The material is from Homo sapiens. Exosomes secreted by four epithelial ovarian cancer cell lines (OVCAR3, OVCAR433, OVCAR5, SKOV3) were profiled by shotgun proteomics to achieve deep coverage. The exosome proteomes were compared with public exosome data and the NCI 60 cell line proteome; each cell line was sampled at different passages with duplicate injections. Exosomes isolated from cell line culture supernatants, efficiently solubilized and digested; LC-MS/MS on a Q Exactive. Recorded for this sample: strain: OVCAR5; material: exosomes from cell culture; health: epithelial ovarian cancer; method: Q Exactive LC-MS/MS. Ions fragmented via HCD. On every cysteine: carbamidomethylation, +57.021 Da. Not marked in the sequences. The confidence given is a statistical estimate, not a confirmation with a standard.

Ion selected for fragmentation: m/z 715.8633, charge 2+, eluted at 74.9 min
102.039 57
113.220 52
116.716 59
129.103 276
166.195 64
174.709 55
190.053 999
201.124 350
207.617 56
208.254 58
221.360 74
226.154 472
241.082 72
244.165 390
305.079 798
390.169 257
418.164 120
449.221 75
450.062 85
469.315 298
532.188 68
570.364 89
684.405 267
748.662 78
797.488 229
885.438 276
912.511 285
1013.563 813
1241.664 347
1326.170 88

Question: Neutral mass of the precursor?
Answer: Computed: 1429.712 Da. Method: (m/z − 1.00728) × 2.

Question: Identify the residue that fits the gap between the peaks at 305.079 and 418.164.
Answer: The match is leucine or isoleucine (L/I): gap 113.085, residue mass 113.084.

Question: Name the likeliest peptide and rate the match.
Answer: [Acetyl]-M[Oxidation]DITDINTPKPK (99%)

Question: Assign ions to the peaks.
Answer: y1-H2O (129.10); b1 (190.05); y2-H2O (226.15); b2-CH4SO (241.08); y2 (244.17); b2 (305.08); a3 (390.17); b3 (418.16); y4 (469.32); y5 (570.36); y6 (684.41); y7 (797.49); y8 (912.51); y9 (1013.56); y11 (1241.66)

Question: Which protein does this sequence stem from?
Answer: Neprilysin (MME, P08473), residues 8 to 19.

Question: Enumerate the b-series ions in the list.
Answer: b1, b2 and b3.

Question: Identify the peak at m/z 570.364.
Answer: The ion y5 gives the peak at m/z 570.364; it corresponds to the last 5 residues (TPKPK), charge 1+.